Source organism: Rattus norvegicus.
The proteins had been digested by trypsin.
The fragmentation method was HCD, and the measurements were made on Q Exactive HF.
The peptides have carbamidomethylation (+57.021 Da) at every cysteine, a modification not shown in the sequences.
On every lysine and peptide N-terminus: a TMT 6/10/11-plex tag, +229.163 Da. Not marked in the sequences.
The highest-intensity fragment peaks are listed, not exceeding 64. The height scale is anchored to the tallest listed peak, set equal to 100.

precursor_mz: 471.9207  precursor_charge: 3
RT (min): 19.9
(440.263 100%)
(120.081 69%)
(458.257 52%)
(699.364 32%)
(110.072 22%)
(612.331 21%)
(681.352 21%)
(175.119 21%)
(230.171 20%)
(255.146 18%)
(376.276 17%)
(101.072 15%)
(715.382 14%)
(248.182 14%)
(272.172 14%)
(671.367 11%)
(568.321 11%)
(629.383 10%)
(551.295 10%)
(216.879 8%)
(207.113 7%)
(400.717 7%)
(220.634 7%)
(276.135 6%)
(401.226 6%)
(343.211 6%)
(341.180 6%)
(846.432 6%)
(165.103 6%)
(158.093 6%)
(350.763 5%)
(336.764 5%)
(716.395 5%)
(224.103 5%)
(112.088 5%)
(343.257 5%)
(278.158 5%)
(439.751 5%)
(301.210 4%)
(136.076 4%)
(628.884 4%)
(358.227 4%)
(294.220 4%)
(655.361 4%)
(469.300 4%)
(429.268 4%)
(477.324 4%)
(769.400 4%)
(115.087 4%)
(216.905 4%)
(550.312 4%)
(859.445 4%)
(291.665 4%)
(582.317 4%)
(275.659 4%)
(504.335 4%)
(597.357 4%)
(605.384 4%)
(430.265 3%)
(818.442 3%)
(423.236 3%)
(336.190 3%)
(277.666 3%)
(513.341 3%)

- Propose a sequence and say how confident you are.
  {"GGGGPGSFQPAPR": 0.99}

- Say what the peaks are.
  175.119 y1+
272.172 y2+
343.211 y3+
440.263 y4+
220.634 y4++
568.321 y5+
859.445 y8+
458.257 b4+
612.331 b6+
699.364 b7+
846.432 b8+
158.093 y1-NH3+
255.146 y2-NH3+
423.236 y4-NH3+
551.295 y5-NH3+
681.352 b7-H2O+
430.265 a4+
671.367 a7+
818.442 a8+
276.135 FQ internal
101.072 Imm-Q
112.088 Imm-R-NH3
120.081 Imm-F
230.171 whole tag

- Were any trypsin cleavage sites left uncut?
  None were missed.